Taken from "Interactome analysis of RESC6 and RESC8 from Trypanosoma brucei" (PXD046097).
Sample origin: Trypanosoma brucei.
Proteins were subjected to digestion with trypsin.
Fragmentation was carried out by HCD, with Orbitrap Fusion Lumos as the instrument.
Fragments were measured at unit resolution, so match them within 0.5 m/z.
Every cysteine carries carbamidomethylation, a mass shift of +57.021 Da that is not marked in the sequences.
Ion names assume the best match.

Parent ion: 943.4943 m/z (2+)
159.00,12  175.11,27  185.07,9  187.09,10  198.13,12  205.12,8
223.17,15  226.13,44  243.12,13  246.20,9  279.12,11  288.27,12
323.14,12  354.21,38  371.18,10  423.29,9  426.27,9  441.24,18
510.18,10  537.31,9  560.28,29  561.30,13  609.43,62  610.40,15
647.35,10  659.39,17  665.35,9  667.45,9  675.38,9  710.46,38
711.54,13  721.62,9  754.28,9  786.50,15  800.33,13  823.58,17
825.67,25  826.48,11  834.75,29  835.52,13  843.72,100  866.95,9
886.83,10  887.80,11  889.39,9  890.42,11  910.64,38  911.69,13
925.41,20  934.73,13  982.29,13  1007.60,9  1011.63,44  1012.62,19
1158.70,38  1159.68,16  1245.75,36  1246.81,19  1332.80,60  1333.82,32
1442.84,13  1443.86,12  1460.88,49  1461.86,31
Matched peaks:
- y1, 175.11
- y2, 288.27
- y5, 609.43
- y6, 710.46
- y7, 823.58
- y8, 910.64
- y9, 1011.63
- y10, 1158.70
- y11, 1245.75
- y12, 1332.80
- y13, 1460.88
- y15(2+), 843.72
- b4, 426.27
- y13-H2O, 1442.84
- b5-NH3, 537.31
- parent-H2O(2+), 934.73
- y5 iso1, 610.40
- y6 iso1, 711.54
- y8 iso1, 911.69
- y9 iso1, 1012.62
- y11 iso1, 1246.81
- y12 iso1, 1333.82
- y13-H2O iso1, 1443.86
Likeliest peptide: LSPQQSSFTSLTPSHLR
Reliability: 0.99
PTMs: none | Monoisotopic mass: 1884.9694 Da | Error: +2.5 ppm | Backbone bonds with an ion: 12 of 16 | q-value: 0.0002 | Protein's organism: Trypanosoma brucei | Stretches of unproven order: L1-S2, P3-Q4, P13-H15